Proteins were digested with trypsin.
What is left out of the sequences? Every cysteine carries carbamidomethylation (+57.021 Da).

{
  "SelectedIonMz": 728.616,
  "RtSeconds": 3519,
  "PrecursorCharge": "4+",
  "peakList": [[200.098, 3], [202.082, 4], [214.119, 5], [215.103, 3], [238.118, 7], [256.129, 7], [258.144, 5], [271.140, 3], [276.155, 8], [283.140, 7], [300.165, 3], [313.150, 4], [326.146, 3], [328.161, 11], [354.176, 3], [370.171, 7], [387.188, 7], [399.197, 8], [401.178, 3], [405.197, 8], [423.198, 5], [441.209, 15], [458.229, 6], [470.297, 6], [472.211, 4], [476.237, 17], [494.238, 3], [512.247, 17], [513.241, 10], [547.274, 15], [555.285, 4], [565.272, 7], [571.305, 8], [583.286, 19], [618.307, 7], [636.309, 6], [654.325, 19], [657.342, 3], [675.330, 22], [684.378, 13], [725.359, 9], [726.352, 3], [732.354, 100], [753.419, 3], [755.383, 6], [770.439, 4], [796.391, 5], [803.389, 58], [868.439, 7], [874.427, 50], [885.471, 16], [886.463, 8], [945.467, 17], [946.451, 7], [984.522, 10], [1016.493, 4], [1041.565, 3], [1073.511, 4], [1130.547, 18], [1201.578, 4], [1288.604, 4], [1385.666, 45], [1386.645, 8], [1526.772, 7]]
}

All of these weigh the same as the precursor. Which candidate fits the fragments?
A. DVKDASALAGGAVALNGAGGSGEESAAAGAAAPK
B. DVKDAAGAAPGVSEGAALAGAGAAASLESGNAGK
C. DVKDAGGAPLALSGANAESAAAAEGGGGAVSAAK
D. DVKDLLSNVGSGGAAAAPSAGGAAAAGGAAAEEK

It's D: DVKDLLSNVGSGGAAAAPSAGGAAAAGGAAAEEK.

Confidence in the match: 0.99
Ions assigned: int SN 202.082; int NV 214.119; b2 215.103; int APS-18 238.118; int APS 256.129; y2-18 258.144; int NVG 271.140; y2 276.155; int PSAG 313.150; int PSAGG 370.171; y3-18 387.188; y3 405.197; int PSAGGA 441.209; b4 458.229; int KDLL 470.297; y4 476.237; y5 547.274; b5 571.305; y6 618.307; y16-17(2+) 636.309; b14(2+) 657.342; y7 675.330; y8 732.354; b7-18 753.419; b17-17(2+) 755.383; y9 803.389; b8-17 868.439; y10 874.427; b8 885.471; y11 945.467; b9 984.522; y12 1016.493; b10 1041.565; y13 1073.511; y14 1130.547; y15 1201.578; y16 1288.604; y17 1385.666; b17 1526.772